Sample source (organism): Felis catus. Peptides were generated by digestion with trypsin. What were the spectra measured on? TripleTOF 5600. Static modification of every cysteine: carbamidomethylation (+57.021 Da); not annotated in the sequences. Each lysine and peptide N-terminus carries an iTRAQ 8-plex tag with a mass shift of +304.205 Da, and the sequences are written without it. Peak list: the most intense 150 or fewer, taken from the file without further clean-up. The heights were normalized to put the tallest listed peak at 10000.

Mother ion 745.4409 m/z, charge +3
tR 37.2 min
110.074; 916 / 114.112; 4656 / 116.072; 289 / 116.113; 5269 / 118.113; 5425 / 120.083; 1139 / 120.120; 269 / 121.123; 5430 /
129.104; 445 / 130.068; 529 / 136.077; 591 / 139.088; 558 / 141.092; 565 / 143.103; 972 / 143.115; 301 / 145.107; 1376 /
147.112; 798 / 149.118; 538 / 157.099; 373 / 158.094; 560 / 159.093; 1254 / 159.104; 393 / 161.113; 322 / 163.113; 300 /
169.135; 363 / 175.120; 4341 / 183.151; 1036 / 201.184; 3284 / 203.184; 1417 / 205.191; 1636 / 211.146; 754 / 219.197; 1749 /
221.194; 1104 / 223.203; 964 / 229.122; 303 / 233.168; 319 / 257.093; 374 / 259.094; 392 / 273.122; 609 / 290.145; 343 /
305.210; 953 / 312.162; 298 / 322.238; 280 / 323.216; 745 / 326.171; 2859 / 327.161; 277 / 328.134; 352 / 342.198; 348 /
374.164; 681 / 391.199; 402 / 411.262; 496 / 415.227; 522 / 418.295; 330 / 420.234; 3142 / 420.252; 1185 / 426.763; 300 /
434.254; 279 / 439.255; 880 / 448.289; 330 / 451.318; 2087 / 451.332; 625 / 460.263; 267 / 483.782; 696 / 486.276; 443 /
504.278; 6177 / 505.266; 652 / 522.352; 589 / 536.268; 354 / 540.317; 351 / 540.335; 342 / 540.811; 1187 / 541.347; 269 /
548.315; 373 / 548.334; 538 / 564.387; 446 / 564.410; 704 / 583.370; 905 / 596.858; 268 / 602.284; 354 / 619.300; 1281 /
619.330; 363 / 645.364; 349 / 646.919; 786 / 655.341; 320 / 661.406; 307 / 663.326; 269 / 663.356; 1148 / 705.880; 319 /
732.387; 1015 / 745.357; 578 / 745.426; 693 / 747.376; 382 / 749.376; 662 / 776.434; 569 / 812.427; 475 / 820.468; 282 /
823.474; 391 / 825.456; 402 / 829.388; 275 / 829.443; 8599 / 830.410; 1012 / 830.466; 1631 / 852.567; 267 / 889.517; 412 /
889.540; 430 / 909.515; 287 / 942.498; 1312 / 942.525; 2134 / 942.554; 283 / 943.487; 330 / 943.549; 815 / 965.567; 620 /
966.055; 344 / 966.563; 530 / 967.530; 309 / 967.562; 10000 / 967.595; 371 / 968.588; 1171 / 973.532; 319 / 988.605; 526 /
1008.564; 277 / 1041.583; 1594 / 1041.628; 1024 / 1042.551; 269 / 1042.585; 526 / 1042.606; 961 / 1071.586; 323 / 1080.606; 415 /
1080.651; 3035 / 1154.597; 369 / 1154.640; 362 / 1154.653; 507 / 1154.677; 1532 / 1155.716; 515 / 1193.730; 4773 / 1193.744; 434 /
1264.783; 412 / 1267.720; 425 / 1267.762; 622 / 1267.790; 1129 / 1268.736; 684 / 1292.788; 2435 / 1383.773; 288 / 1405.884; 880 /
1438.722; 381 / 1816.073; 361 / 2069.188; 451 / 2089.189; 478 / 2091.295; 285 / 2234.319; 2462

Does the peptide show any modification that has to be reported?
Nope.

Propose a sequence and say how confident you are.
{"DKDILVLPLDLTDR": "very high, 99%"}

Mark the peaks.
b3 967.562
y7 829.443
y4 504.278
reporter ion 121.123
reporter ion 118.113
reporter ion 116.113
b5 1193.730
reporter ion 114.112
y1 175.120
b1 420.234
b4 1080.651
internal-PLD 326.171
p 2234.319
b6 1292.788
y8 942.525
y9 1041.583
y10 1154.677
y5 619.300
internal-LP-CO 183.151
y6 732.387
cleaved tag 305.210
internal-LPLD 439.255
b7 1405.884
internal-LP 211.146
y3-NH3 374.164
y11 1267.762
y2-NH3 273.122
y1-NH3 158.094
internal-KD 548.334
y9 M+1 1042.585
y7++ 415.227
y7-NH3 812.427
y4-H2O 486.276
y3 391.199
y5-NH3 602.284
y2 290.145
reporter ion 120.120

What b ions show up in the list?
b1, b3, b4, b5, b6 and b7.

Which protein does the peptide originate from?
Dehydrogenase/reductase 7 (DHRS7, A0ABI7ZCS0), residues 102 to 115.